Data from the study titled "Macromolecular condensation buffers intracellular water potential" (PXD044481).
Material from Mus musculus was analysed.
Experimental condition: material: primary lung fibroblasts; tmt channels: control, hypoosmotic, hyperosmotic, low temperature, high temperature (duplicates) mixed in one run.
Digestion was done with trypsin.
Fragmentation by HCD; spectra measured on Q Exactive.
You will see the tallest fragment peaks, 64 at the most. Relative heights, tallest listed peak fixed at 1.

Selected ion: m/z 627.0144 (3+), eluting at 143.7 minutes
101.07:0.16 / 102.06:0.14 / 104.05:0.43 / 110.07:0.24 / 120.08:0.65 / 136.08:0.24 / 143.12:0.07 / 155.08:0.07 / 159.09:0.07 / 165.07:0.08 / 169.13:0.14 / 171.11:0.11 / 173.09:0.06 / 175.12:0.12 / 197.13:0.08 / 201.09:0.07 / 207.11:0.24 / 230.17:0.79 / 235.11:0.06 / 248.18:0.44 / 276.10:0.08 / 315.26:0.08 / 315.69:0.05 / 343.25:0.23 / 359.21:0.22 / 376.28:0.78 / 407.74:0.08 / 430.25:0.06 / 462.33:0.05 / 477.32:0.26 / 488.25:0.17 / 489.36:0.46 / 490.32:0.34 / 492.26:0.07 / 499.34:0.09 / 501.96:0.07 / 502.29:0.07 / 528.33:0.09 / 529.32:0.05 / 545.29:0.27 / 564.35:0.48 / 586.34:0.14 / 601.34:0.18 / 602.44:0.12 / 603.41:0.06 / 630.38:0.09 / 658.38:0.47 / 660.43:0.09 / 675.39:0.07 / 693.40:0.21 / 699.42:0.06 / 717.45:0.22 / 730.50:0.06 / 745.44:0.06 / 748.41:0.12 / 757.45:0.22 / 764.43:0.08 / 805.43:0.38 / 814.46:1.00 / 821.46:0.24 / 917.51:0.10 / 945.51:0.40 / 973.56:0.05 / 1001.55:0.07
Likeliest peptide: (+229.16)-EWLVGMLGAESTK(+229.16), very likely
Modified residues: a TMT 6/10/11-plex tag on the N-terminus and a TMT 6/10/11-plex tag on K13
Theoretical neutral mass: 1878.0327 Da
Share of listed intensity explained: 52%
Cleavages seen: 12 of 12
Organism: Mus musculus
Peaks accounted for: 376.28 is y1, 477.32 is y2, 564.35 is y3, 693.40 is y4, 764.43 is y5, 821.46 is y6, 359.21 is b1, 545.29 is b2, 658.38 is b3, 757.45 is b4, 814.46 is b5, 945.51 is b6, 675.39 is y4-18, 917.51 is y7-17, 630.38 is a3, 143.12 is internal LG-28, 171.11 is internal LG, 173.09 is internal AE-28, 201.09 is internal AE, 102.06 is Imm-E, 104.05 is Imm-M, 159.09 is Imm-W, 230.17 is cleaved tag